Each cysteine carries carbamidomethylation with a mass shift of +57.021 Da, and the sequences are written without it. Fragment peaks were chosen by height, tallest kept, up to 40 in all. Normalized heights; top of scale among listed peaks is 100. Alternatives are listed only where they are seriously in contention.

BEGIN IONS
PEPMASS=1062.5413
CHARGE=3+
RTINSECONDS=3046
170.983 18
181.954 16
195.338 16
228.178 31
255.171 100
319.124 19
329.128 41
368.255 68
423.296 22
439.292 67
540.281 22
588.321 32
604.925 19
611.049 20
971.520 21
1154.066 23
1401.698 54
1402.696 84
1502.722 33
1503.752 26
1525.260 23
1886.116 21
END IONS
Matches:
  (+42.01)-VLIALPACPSAAGSGYLTPTEGINAMHYLR [0.40]
Observed mass: 3184.602 Da
Labelled peaks:
y4	588.32
y12	1401.70
b2	255.17
b3	368.26
b4	439.29
int. PAC	329.13
y12 13C	1402.70

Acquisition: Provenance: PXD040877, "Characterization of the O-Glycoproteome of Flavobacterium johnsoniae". The sample comes from Flavobacterium johnsoniae UW101. Sample conditions: strain: UW101; extract: SDS-PAGE gel bands, trypsin digest. Enzyme used for proteolysis: trypsin. The spectra were recorded on Orbitrap Fusion Lumos.